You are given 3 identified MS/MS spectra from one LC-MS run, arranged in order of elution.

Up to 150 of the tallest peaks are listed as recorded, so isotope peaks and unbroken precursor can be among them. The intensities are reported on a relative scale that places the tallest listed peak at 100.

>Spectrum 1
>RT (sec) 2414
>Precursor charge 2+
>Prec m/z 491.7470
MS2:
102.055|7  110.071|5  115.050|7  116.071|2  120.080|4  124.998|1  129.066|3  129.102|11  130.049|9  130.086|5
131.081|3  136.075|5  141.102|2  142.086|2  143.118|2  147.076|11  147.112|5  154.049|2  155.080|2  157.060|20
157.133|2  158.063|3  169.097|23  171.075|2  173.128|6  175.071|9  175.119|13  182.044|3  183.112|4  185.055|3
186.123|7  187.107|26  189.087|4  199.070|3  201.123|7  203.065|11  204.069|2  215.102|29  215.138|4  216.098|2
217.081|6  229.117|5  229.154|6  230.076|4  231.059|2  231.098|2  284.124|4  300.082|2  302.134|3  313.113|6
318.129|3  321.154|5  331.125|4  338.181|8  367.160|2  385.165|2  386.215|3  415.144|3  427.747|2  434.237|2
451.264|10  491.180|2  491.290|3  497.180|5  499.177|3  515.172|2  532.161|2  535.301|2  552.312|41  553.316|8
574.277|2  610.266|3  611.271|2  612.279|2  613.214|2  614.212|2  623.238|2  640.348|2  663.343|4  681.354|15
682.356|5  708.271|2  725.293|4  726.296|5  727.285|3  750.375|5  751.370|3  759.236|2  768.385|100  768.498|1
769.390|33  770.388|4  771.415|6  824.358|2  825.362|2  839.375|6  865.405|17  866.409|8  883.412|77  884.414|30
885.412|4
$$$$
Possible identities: {"VDSETLYR": "99%"}
Monoisotopic mass: 981.4767 Da
Error: +2.8 ppm
Matched intensity: 65%
Backbone bonds with an ion: 7 of 7
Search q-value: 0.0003
Organism: Blautia producta
Ion assignments: 768.39 (y6) | 883.41 (y7) | 552.31 (y4) | 769.39 (y6 iso1) | 884.41 (y7 iso1) | 215.10 (b2) | 187.11 (a2) | 865.41 (y7-H2O) | 681.35 (y5) | 175.12 (y1) | 203.07 (int. DS) | 451.26 (y3) | 175.07 (int. DS-CO) | 338.18 (y2) | 866.41 (y7-H2O iso1) | 553.32 (y4 iso1) | 102.06 (imm E) | 217.08 (int. SE) | 750.38 (y6-H2O) | 321.15 (y2-NH3) | 136.08 (imm Y) | 682.36 (y5 iso1) | 284.12 (b3-H2O) | 215.14 (int. TL) | 189.09 (int. SE-CO) | 885.41 (y7 iso2) | 770.39 (y6 iso2) | 663.34 (y5-H2O) | 185.06 (int. DS-H2O) | 199.07 (int. SE-H2O) | 302.13 (b3) | 318.13 (int. SET) | 204.07 (int. DS iso1) | 231.10 (int. ET) | 434.24 (y3-NH3)

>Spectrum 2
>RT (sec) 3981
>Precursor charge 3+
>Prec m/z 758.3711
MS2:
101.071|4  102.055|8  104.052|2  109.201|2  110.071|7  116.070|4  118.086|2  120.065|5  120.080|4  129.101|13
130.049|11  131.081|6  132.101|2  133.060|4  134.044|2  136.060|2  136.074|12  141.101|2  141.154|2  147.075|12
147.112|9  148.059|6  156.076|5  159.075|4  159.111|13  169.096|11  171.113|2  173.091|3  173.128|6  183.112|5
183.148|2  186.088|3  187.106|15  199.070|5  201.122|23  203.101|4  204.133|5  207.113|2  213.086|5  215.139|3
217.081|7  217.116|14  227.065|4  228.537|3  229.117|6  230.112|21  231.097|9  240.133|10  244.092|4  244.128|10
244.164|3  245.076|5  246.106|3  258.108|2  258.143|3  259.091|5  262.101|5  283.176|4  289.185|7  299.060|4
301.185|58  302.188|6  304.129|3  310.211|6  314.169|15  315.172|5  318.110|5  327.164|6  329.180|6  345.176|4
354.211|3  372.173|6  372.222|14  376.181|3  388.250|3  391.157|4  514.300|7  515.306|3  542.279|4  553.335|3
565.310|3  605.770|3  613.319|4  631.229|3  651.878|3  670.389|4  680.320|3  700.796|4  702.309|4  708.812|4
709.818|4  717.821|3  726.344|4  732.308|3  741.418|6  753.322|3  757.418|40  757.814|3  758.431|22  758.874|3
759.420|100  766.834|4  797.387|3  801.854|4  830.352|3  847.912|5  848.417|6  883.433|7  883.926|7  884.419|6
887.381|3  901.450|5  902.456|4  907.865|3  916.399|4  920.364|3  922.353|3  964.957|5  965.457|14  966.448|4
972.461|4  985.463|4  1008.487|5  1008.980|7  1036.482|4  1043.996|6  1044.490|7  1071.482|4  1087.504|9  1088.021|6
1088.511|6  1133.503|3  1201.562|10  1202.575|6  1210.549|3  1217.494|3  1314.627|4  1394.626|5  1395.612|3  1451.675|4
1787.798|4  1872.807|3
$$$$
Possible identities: {"VSASYATAAHIDTDEANALAPGK": "99%"}
Monoisotopic mass: 2272.0972 Da
Error: -2.5 ppm
Matched intensity: 33%
Backbone bonds with an ion: 17 of 22
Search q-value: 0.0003
Organism: Blautia producta
Ion assignments: 301.19 (y3) | 187.11 (b2) | 372.22 (y4) | 159.11 (a2) | 129.10 (y1-H2O) | 136.07 (imm Y) | 169.10 (b2-H2O) | 240.13 (b3-H2O) | 244.13 (int. ATA) | 1201.56 (y12) | 147.11 (y1) | 1087.50 (y22 2+) | 102.06 (imm E) | 1008.98 (y20 2+ iso1) | 110.07 (imm H) | 883.43 (y18 2+) | 1044.49 (y21 2+ iso1) | 741.42 (y8) | 1044.00 (y21 2+) | 302.19 (y3 iso1) | 1202.58 (y12 iso1) | 327.16 (b4-H2O) | 848.42 (y17 2+ iso1) | 1008.49 (y20 2+) | 964.96 (y19 2+) | 847.91 (y17 2+) | 204.13 (y2) | 766.83 (b15 2+) | 1314.63 (y13) | 726.34 (y14 2+) | 345.18 (b4) | 283.18 (y3-H2O) | 702.31 (b14 2+) | 670.39 (y7) | 258.14 (b3) | 797.39 (y16 2+) | 354.21 (y4-H2O) | 680.32 (b7) | 246.11 (int. SAS)

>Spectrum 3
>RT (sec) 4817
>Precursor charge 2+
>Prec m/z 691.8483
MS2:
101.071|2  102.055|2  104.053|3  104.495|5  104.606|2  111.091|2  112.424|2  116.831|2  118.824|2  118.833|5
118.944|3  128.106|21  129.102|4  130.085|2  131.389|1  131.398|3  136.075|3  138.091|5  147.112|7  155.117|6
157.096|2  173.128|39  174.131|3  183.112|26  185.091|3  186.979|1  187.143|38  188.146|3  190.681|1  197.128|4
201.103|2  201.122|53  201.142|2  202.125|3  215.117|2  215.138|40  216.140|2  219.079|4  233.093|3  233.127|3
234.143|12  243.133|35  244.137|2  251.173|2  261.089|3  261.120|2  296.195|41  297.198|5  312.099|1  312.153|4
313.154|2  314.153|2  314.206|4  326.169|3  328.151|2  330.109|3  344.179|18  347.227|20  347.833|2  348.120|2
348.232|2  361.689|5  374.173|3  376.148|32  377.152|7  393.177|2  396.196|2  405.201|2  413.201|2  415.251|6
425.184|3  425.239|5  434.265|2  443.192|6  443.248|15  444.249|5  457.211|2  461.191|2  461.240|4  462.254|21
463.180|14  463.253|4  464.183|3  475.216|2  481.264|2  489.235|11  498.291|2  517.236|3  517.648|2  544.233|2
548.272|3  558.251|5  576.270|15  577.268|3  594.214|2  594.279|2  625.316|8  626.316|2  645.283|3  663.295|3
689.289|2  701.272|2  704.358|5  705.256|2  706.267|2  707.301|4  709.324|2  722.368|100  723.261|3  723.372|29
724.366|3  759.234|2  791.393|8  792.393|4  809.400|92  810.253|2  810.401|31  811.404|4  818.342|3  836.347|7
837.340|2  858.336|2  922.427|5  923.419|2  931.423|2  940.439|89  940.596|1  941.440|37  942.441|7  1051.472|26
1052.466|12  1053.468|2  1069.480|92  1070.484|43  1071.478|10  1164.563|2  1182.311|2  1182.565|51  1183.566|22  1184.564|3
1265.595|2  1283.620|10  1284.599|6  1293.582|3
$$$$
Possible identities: {"VTIEMSPYDLSK": "99%"}
Monoisotopic mass: 1381.6799 Da
Error: +1.5 ppm
Matched intensity: 84%
Backbone bonds with an ion: 11 of 11
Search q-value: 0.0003
Organism: Blautia producta
Ion assignments: 722.37 (y6) | 809.40 (y7) | 1069.48 (y9) | 940.44 (y8) | 201.12 (b2) | 1182.57 (y10) | 1070.48 (y9 iso1) | 296.20 (b3-H2O) | 215.14 (int. TI) | 173.13 (a2) | 187.14 (int. TI-CO) | 941.44 (y8 iso1) | 243.13 (int. IE) | 376.15 (int. PYD) | 810.40 (y7 iso1) | 723.37 (y6 iso1) | 1051.47 (y9-H2O) | 183.11 (b2-H2O) | 1183.57 (y10 iso1) | 462.25 (y4) | 347.23 (y3) | 344.18 (int. TIE) | 443.25 (b4) | 463.18 (int. SPYD) | 234.14 (y2) | 489.24 (int. PYDL) | 1283.62 (y11) | 791.39 (y7-H2O) | 625.32 (y5) | 377.15 (int. PYD iso1) | 942.44 (y8 iso2) | 147.11 (y1) | 415.25 (a4) | 922.43 (y8-H2O) | 444.25 (b4 iso1) | 361.69 (y6 2+) | 297.20 (b3-H2O iso1) | 425.24 (b4-H2O) | 704.36 (y6-H2O) | 811.40 (y7 iso2) | 792.39 (y7-H2O iso1) | 463.25 (y4 iso1) | 314.21 (b3) | 197.13 (int. TI-H2O) | 219.08 (int. MS) | 129.10 (y1-H2O) | 261.09 (int. EM) | 374.17 (int. IEM) | 233.13 (int. PY-CO) | 185.09 (int. SP) | 1184.56 (y10 iso2) | 174.13 (a2 iso1) | 233.09 (int. EM-CO) | 188.15 (int. TI-CO iso1) | 330.11 (int. EMS-H2O) | 202.13 (b2 iso1) | 104.05 (imm M) | 136.08 (imm Y) | 326.17 (int. TIE-H2O) | 464.18 (int. SPYD iso1) | 102.06 (imm E) | 1164.56 (y10-H2O) | 405.20 (y7 2+) | 244.14 (int. IE iso1) | 157.10 (int. SP-CO) | 216.14 (int. TI iso1) | 626.32 (y5 iso1) | 475.22 (int. TIEM) | 261.12 (int. PY) | 1265.60 (y11-H2O) | 923.42 (y8-NH3) | 130.09 (y1-NH3) | 396.20 (y7-H2O 2+) | 348.23 (y3 iso1) | 348.12 (int. EMS)

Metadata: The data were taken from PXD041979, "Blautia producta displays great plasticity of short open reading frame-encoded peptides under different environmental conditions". Taxon: Blautia producta ATCC 27340 = DSM 2950. These conditions combined YCFA or BHI medium, different pH values and supplements (yeast extract, short-chain fatty acids or LPS). Full proteomes and low-molecular-weight fractions (after acidic or basic depletion of large proteins) were analysed by bottom-up proteomics, and two conditions were also analysed by top-down proteomics. Cells were lysed by freeze-thaw in guanidine buffer. Large proteins were depleted by ACN precipitation with NaCl/TFA (acidic) or TEAB (basic). Samples were trypsin-digested for bottom-up C18 nanoLC-MS/MS (Q Exactive Plus, DDA HCD) or run intact by top-down C4 LC-FAIMS-MS/MS (Orbitrap Fusion Lumos). Sample details: strain: DSM 2950; genome: CP039126; material: cells; time: exponential phase; medium: YCFA; extract: low-molecular-weight fraction, basic depletion (ACN/TEAB). Enzyme: trypsin. Fragmentation type: HCD.